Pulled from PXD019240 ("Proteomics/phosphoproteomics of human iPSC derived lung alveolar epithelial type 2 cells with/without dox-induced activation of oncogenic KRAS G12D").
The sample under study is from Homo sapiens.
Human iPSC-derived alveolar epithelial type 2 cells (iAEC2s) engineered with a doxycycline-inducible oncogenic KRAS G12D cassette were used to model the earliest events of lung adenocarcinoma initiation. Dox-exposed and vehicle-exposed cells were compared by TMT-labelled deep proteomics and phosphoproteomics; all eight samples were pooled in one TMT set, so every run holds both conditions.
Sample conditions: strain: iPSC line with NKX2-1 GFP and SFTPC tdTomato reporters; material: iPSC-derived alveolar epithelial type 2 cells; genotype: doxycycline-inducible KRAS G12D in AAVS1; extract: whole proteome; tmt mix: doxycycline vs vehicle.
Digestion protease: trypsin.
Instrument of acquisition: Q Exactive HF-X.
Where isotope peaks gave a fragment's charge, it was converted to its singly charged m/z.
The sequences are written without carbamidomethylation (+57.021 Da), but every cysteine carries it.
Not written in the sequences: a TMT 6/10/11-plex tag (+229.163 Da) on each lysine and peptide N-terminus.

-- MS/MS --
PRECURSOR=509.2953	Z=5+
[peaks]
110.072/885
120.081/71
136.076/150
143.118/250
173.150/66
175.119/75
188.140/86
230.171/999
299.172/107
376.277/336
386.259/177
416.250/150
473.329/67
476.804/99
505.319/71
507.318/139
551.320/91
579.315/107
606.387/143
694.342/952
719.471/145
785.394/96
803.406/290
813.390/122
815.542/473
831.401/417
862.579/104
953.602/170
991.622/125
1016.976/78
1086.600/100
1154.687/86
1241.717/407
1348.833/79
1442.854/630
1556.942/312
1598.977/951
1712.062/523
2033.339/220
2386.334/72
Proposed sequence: WYN[Deamidated]HIKSYEKEK [99%]
Modifications: deamidation on N3
Molecular formula: C108[13C]16H188N22[15N]4O30
Monoisotopic mass: 2541.4403 Da
Mass error: -0.1 ppm
Bond coverage: 11 of 11
Protein: Elongation factor 1-beta (EEF1B2, P24534)
Protein's organism: Homo sapiens
Neutral mass: 2541.440 Da
Peak annotations:
H immonium 110.072
Y immonium 136.076
cleaved tag 230.171
y1 376.277
b1 416.250
y2 505.319
a2 551.320
b2 579.315
b3 694.342
a4 803.406
b4-H2O 813.390
b4 831.401
y3 862.579
y4 991.622
y5 1154.687
y6 1241.717
y7 1598.977
y8 1712.062